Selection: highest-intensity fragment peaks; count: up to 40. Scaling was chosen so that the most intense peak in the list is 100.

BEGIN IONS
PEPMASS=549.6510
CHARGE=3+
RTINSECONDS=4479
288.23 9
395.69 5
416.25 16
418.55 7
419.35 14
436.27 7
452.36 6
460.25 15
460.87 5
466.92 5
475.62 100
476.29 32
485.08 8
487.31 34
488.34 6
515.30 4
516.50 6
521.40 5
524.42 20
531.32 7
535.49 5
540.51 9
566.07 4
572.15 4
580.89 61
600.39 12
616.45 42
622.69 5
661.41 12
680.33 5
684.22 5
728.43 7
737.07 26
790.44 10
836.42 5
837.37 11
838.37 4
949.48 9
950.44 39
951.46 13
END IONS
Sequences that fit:
1. (tmtpro)-IGSVEEQLAQLR, probability 99%
Modified residues: a TMTpro tag on the N-terminus | Monoisotopic mass: 1645.9324 Da | Backbone bonds with an ion: 8 of 11 | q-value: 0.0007 | Precursor neutral mass: 1645.931 Da | Peptide ends: one end was not made by the enzyme | Order not shown by the fragments: I1-V4
Marked peaks: 288.23 is y2, 416.25 is y3, 460.25 is b6 2+, 487.31 is y4, 488.34 is y4 iso1, 515.30 is b7-H2O 2+, 524.42 is b7 2+, 580.89 is b8 2+, 600.39 is y5, 616.45 is b9 2+, 661.41 is b4, 680.33 is b10 2+, 728.43 is y6, 737.07 is b11 2+, 790.44 is b5

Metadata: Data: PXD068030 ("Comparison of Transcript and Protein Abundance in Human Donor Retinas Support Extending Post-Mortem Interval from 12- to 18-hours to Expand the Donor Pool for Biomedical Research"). The sample originates from Homo sapiens. Sample details: material: retina (macular punch inferior to fovea); mixed in multiplex: post-mortem interval 12 h and 18 h, 7 donors; fraction: high pH fraction 26% acetonitrile. For digestion, trypsin was used. Setup: Orbitrap Eclipse, CID. Fragments were measured at unit resolution, so match them within 0.5 m/z.